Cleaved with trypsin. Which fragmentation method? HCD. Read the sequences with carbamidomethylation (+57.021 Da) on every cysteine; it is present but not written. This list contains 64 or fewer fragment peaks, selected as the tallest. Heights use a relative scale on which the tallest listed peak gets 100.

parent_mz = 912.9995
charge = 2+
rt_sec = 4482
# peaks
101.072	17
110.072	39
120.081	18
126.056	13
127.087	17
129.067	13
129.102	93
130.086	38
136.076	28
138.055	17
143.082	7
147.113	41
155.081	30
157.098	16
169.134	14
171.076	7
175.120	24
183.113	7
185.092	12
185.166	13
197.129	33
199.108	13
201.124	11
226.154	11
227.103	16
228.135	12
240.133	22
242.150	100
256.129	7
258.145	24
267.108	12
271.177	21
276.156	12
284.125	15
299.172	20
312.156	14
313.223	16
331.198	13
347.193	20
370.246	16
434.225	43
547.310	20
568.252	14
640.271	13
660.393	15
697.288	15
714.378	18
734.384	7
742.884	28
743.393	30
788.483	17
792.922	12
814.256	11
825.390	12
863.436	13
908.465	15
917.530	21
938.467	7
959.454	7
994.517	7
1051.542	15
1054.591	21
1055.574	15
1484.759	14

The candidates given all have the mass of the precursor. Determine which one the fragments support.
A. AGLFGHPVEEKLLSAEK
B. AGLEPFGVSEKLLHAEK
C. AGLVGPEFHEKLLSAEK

The peptide is AGLVGPEFHEKLLSAEK (C).

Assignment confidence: 0.99
Peak identities: y1 147.113, y2 276.156, y3 347.193, y4 434.225, y5 547.310, y6 660.393, y7 788.483, y8 917.530, y9 1054.591, y12++ 714.378, y13++ 742.884, b2 129.067, b3 242.150, b9 908.465, y1-H2O 129.102, y1-NH3 130.086, y2-H2O 258.145, y13-NH3++ 734.384, a2 101.072, internal GP-CO 127.087, internal GP 155.081, internal VG 157.098, internal LS-H2O 183.113, internal PE-CO 199.108, internal LS 201.124, internal PE 227.103, internal HE 267.108, internal GPE 284.125, internal PEFHE 640.271, H immonium 110.072, F immonium 120.081